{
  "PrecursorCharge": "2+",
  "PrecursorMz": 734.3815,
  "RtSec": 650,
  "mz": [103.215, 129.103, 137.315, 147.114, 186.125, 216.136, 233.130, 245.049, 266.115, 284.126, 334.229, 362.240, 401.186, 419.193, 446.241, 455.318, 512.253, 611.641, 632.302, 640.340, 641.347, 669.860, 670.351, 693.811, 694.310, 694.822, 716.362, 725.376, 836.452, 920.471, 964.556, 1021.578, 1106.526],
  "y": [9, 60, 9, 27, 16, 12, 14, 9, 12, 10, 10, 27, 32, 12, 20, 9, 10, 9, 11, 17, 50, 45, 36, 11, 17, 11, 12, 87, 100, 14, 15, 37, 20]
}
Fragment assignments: 147.114 = y1 +K | 362.240 = y3 +SK | 640.340 = y5 +YD | 836.452 = y7 +PV | 964.556 = y8 +K | 1021.578 = y9 +G | 641.347 = y11(2+) +PY | 669.860 = y12(2+) +G | 284.126 = b3 +EGP | 632.302 = b6 +YGK | 1106.526 = b10 | 129.103 = y1-H2O | 266.115 = b3-H2O | 725.376 = precursor-H2O(2+) | 186.125 = internal GK | 216.136 = internal SK | 446.241 = internal PYGK
Top candidate: EGPYGKPVYDSKK (0.99)
Calculated mass: 1466.7405 Da
Bonds covered: 9 of 12
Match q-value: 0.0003
Neutral mass: 1466.748 Da

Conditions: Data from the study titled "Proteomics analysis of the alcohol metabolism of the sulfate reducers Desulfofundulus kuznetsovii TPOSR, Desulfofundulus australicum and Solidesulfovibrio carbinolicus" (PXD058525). Conditions of this sample: material: cells; genotype: wild type; treatment: electron donor: methanol; dose: 20 mM; medium: sulfate basal medium with cobalt and vitamin B12; time: mid-exponential phase. Proteins were cut into peptides with trypsin. Fragment spectra were generated by HCD and measured on Orbitrap Exploris 480.